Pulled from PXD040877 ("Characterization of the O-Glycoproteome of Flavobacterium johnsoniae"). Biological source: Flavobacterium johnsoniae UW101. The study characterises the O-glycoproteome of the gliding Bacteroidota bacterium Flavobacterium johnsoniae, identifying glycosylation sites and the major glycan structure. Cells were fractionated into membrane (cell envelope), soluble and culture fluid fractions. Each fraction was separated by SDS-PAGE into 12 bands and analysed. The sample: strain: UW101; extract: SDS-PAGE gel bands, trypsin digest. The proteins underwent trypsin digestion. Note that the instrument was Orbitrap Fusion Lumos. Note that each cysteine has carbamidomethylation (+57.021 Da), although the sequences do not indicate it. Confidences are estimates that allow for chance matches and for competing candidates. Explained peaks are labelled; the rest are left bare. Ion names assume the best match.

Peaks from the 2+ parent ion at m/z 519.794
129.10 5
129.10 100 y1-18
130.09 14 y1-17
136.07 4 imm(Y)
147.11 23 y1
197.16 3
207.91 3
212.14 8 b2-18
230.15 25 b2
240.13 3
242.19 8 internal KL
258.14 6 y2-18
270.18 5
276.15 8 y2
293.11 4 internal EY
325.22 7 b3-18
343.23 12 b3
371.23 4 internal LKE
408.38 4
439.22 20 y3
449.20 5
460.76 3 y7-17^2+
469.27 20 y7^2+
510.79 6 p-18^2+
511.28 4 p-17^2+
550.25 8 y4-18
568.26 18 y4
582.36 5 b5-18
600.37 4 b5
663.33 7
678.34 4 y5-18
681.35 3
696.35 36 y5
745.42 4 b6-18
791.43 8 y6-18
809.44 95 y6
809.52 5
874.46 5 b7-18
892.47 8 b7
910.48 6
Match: TKLKEYEK
Certainty: very strong, 99%
PTMs: none
Intensity explained: 91%
Protein: Polysaccharide export protein (Fjoh_0353, A5FN31)
Taxon: Flavobacterium johnsoniae
Measured neutral mass: 1037.573 Da